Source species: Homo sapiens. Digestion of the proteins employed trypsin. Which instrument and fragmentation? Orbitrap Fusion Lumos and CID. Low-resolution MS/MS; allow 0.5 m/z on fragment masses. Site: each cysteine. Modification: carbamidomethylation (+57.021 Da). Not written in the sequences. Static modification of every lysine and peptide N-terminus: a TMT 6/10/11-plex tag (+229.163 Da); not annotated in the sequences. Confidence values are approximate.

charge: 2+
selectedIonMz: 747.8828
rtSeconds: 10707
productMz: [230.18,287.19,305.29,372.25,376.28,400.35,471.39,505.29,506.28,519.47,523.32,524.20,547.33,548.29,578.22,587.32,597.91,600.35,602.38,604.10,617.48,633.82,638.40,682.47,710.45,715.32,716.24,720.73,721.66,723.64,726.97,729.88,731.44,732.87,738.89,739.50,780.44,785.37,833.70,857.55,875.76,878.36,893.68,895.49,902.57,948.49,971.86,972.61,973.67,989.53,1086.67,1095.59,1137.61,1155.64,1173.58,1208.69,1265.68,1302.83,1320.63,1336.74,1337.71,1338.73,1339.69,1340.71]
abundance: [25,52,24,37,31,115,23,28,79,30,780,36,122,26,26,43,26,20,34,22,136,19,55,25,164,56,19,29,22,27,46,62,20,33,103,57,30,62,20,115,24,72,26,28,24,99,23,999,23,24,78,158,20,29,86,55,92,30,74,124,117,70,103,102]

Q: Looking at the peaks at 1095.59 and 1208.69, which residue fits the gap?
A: Gap of 113.10 observed, consistent with residue mass 113.08 for leucine or isoleucine (L/I).

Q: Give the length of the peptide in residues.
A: 10 residues.

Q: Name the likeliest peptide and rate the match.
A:
* GLFYFDNSFR, 99%

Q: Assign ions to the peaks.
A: 287.19 is b1 | 305.29 is y2-NH3 | 372.25 is a2 | 400.35 is b2 | 505.29 is y4-H2O | 506.28 is y4-NH3 | 519.47 is a3 | 523.32 is y4 | 524.20 is y4 isotope | 547.33 is b3 | 638.40 is y5 | 682.47 is a4 | 710.45 is b4 | 738.89 is parent-H2O++ | 785.37 is y6 | 857.55 is b5 | 948.49 is y7 | 972.61 is b6 | 973.67 is b6 isotope | 1086.67 is b7 | 1095.59 is y8 | 1155.64 is b8-H2O | 1173.58 is b8 | 1208.69 is y9 | 1302.83 is b9-H2O | 1320.63 is b9

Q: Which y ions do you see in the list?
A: y4, y5, y6, y7, y8 and y9.